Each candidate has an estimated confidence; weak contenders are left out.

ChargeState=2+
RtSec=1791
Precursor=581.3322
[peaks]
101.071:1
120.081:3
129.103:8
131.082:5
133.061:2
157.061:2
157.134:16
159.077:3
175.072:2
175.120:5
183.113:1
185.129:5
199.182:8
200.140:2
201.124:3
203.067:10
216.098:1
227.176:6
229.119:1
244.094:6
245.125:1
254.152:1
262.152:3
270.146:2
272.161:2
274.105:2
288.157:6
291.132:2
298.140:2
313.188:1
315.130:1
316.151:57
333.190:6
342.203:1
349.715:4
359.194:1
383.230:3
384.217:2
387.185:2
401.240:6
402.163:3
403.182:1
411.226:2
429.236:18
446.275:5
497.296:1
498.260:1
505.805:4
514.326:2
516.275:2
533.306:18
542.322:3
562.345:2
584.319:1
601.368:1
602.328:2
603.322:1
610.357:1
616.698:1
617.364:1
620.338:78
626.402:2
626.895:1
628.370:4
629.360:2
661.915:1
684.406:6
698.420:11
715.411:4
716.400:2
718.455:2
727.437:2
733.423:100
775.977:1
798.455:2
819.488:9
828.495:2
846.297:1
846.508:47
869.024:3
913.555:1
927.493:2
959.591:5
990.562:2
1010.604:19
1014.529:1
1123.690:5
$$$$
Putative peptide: SDIILSSLASR
Posterior probability: 99%
Could also be: none close
Modified residues: none; Chemical formula: C49H88N14O18; Explained intensity: 71%; Backbone bonds with an ion: 9 of 10; Taxon: Nitratidesulfovibrio vulgaris; Observed mass: 1160.650 Da; Order not fixed by the main ion series: S1-D2
What each peak is: 131.082 (int AS-CO) | 159.077 (int AS) | 175.072 (a2) | 175.120 (y1) | 183.113 (int LS-H2O) | 199.182 (int II-CO) | 201.124 (int LS) | 203.067 (b2) | 227.176 (int II) | 229.119 (int DI) | 245.125 (y2-NH3) | 262.152 (y2) | 288.157 (a3) | 298.140 (b3-H2O) | 316.151 (b3) | 333.190 (y3) | 342.203 (int DII) | 359.194 (int SSLA) | 401.240 (a4) | 411.226 (b4-H2O) | 429.236 (b4) | 446.275 (y4) | 514.326 (a5) | 516.275 (y5-NH3) | 533.306 (y5) | 542.322 (b5) | 602.328 (y6-H2O) | 620.338 (y6) | 715.411 (y7-H2O) | 716.400 (y7-NH3) | 733.423 (y7) | 828.495 (y8-H2O) | 846.508 (y8) | 959.591 (y9)
Probable second peptide in the scan: ALSADQVSDLAKLPSKPELLAR [z=4] - 185.129 (b2) | 272.161 (b3) | 601.368 (y5) | 698.420 (y6) | 913.555 (y8) | 1010.604 (y9) | 1123.690 (y10)

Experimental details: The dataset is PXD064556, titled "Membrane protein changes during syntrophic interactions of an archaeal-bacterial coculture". The study's record names Nitratidesulfovibrio vulgaris str. Hildenborough and Methanococcus maripaludis S2. Experimental condition: material: whole cells; medium: CCMA medium, anaerobic, 37 °C; time: stationary phase. The protease used was trypsin. Instrument: Orbitrap Exploris 480; fragmentation: HCD.